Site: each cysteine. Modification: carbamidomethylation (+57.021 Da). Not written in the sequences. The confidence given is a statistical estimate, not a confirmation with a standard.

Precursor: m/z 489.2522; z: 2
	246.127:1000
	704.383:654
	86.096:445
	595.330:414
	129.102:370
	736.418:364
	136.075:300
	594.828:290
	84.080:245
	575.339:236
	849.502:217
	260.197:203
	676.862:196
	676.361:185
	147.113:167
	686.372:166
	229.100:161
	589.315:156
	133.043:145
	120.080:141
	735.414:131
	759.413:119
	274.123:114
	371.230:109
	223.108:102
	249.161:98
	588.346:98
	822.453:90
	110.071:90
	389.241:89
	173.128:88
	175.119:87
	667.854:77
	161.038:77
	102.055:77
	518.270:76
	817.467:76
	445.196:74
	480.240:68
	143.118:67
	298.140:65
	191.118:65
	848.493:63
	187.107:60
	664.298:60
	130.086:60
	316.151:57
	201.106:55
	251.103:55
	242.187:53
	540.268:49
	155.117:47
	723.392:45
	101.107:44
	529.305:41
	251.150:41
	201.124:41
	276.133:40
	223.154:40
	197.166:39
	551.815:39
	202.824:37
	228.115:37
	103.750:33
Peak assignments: y1 147.113 | y2 260.197 | y3 389.241 | y5 575.339 | y6 704.383 | y7 817.467 | b2 274.123 | y1-H2O 129.102 | y1-NH3 130.086 | y2-H2O 242.187 | y3-H2O 371.230 | y6-H2O 686.372 | a1 133.043 | a2 246.127 | int(ESV-H2O) 298.140 | int(ESV) 316.151 | int(ESVE) 445.196 | Imm-K-NH3 84.080 | Imm-L/I 86.096 | Imm-K 101.107 | Imm-E 102.055
Shortlist:
#1 CIESVELK 99%
Explained intensity: 49%
Bond coverage: 6 of 7

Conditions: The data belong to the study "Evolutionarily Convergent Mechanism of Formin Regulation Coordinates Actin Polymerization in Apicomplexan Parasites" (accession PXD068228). The sample was prepared from Toxoplasma gondii ME49. Proteolysis: trypsin. Which instrument? Orbitrap Eclipse.